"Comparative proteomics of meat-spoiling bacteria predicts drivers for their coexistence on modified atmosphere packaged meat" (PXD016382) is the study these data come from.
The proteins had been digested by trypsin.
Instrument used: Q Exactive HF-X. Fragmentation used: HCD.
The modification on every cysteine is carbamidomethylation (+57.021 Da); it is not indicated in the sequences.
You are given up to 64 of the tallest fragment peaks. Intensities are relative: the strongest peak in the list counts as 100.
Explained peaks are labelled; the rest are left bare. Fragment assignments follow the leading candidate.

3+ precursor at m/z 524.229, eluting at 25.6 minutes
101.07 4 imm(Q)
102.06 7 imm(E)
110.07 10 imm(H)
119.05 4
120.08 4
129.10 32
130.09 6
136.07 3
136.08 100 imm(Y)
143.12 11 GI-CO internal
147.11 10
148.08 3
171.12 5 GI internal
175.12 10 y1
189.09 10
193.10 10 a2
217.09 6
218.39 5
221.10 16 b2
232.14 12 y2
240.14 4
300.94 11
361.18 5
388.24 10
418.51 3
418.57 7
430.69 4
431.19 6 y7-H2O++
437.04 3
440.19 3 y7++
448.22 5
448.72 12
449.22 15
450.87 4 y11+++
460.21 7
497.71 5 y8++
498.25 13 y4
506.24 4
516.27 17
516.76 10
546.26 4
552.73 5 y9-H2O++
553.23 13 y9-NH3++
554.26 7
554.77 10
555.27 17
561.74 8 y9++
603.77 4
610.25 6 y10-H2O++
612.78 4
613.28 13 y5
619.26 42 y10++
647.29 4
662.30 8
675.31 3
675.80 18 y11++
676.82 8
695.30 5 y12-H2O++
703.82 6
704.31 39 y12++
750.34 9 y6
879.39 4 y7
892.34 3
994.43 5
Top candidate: YGIDQDEHN(deam)HEGR (confidence 99%)
Modifications: deamidation on N9; Elemental formula: C64H91N21O26; Monoisotopic mass: 1569.6444 Da; Matched intensity: 57%; Bond coverage: 11 of 12; Observed mass: 1569.665 Da